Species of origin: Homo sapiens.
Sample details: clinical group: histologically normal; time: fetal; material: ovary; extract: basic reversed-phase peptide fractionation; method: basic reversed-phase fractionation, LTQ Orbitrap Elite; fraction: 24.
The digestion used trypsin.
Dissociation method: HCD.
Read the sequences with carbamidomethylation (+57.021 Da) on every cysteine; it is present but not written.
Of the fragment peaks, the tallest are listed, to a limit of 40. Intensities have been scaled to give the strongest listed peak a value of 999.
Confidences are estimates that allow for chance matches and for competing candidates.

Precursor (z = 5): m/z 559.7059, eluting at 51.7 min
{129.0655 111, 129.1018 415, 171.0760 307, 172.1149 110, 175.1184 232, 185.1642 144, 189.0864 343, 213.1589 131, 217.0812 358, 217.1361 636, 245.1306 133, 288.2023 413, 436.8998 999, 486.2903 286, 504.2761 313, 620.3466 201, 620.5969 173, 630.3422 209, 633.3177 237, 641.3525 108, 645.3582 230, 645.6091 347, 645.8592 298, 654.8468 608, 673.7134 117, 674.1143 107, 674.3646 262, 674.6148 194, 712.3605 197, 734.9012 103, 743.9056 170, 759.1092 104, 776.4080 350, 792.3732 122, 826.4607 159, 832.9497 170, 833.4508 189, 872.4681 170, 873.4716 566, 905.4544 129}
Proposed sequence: TDTSDKKLQLIKDYREKVESELR
Confidence in the match: confident, 99%
Elemental formula: C120H204N34O42; Mass error: +2.1 ppm; Backbone bonds with an ion: 12 of 22; Observed mass: 2793.493 Da; Order not fixed by the main ion series: T1-D2, S4-D5, L8-L10, Y14-V18, S20-E21
Ions assigned:
436.8998: y10³⁺
654.8468: y10²⁺
288.2023: y2
217.0812: b2
776.4080: y12²⁺
189.0864: a2
504.2761: y4
633.3177: y5
175.1184: y1
712.3605: y11²⁺
833.4508: y13²⁺+i
832.9497: y13²⁺
743.9056: b13²⁺
826.4607: y20³⁺
673.7134: y16³⁺
759.1092: y18³⁺
734.9012: b13-H2O²⁺